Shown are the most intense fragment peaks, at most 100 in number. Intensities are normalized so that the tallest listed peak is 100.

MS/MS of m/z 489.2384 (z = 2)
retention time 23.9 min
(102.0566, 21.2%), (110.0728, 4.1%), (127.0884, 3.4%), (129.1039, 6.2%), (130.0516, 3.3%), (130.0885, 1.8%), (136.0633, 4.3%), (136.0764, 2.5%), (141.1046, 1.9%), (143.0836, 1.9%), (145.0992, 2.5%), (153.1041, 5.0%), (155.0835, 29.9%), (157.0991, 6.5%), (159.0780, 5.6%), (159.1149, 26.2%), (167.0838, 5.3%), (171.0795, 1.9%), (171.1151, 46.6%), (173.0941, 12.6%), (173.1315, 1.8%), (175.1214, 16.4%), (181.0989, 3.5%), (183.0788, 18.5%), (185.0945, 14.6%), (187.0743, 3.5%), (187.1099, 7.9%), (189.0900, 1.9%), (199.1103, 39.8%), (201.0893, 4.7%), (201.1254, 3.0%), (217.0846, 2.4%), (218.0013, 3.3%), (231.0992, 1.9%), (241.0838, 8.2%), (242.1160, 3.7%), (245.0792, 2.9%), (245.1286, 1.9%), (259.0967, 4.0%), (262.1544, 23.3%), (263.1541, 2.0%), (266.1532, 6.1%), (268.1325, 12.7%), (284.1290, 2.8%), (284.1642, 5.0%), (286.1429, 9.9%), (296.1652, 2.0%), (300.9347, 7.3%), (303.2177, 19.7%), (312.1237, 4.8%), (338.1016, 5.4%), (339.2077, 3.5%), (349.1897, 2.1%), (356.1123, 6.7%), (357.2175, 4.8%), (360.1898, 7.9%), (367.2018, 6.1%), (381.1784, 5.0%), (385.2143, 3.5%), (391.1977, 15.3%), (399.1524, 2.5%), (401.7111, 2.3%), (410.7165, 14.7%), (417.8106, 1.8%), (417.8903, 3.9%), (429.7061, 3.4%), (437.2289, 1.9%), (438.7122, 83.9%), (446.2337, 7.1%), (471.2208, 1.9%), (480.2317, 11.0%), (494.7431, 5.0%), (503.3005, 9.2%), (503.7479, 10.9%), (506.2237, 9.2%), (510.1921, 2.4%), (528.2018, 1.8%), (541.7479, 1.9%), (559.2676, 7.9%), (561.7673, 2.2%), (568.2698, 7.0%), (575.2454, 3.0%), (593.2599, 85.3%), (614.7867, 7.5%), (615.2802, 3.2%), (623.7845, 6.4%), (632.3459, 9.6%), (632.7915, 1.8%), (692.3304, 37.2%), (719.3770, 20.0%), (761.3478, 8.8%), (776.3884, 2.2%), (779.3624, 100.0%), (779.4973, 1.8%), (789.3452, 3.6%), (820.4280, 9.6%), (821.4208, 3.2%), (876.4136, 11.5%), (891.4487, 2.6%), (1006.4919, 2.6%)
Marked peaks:
175.1214,y1
262.1544,y2
391.1977,y3
506.2237,y4
593.2599,y5
692.3304,y6
779.3624,y7
876.4136,y8
438.7122,y8++
199.1103,b2
286.1429,b3
385.2143,b4
245.1286,y2-NH3
575.2454,y5-H2O
761.3478,y7-H2O
381.1784,y7-H2O++
429.7061,y8-H2O++
181.0989,b2-H2O
268.1325,b3-H2O
367.2018,b4-H2O
171.1151,a2
357.2175,a4
480.2317,precursor-H2O++
157.0991,int PS-CO
159.1149,int SV-CO
167.0838,int PS-H2O
185.0945,int PS
187.1099,int SV
189.0900,int ES-CO
217.0846,int ES
245.0792,int DE
266.1532,int PSV-H2O
284.1642,int PSV
102.0566,imm E
Leading candidate: TPSVSDESR
P(correct): 99%
Error: +16.4 ppm; Explained intensity: 64%; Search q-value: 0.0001
Likely also present: EAEEDATSEAEKR [z=3] - b2 201.0893, y2 303.2177, y4 503.3005, y5 632.3459, y6 719.3770, y7 820.4280, y9 1006.4919

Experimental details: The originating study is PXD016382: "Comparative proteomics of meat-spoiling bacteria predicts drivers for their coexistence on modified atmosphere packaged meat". Conditions of this sample: material: bacterial cells; medium: meat simulation medium; time: exponential growth phase. Enzyme used for proteolysis: trypsin. Mass spectrometer: Q Exactive HF-X. Fragmentation method: HCD.